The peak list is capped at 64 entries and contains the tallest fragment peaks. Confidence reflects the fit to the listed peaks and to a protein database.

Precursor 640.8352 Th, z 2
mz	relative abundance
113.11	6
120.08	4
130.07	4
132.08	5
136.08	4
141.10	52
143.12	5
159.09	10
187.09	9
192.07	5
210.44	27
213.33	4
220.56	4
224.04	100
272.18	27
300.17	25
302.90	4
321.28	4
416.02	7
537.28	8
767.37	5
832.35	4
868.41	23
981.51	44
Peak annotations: 537.28 [y5] | 767.37 [y7 +TE] | 868.41 [y8 +T] | 981.51 [y9 +L] | 300.17 [b2 +IW] | 272.18 [a2] | 120.08 [imm. F] | 159.09 [imm. W]
Candidates, best first:
* IWLTTEFTGGR (90%)
Mods: none | Formula: C59H89N15O17 | Mass error: -0.2 ppm | Matched intensity: 38% | Bonds covered: 4 of 10 | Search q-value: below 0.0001 | Residues whose order the peaks leave open: I1-W2, T5-E6, F7-R11

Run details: The sample originates from Bacillus subtilis subsp. subtilis str. 168. Conditions of this sample: strain: 168. Protease used: trypsin. Which instrument? Q Exactive.